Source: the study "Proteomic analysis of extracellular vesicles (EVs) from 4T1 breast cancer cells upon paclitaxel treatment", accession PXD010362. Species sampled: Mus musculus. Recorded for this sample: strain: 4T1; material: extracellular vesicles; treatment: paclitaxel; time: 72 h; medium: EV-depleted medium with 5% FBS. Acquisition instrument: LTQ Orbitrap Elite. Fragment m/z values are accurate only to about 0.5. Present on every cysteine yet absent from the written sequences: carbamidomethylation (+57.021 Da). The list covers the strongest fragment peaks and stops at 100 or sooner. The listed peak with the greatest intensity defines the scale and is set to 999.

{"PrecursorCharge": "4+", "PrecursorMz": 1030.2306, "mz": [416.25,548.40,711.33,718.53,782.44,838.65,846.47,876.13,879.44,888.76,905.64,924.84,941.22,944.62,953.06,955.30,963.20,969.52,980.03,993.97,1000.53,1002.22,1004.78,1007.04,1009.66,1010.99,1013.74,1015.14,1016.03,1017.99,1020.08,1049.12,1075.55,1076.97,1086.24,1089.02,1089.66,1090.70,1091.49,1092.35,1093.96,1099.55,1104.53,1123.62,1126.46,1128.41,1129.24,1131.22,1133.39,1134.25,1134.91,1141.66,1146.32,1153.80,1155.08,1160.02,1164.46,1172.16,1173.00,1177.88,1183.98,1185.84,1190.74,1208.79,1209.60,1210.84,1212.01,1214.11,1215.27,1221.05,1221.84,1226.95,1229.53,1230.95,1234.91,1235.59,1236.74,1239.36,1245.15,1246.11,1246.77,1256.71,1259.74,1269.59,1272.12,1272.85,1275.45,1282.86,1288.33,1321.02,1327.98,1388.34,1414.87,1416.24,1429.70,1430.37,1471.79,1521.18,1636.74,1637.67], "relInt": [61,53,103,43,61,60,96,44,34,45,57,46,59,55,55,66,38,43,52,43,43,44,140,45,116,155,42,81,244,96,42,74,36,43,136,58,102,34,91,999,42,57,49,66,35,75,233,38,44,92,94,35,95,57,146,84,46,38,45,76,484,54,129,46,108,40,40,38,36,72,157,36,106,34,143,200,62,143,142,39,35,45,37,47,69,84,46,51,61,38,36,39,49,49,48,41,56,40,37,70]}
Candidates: none found
Neutral mass: 4116.893 Da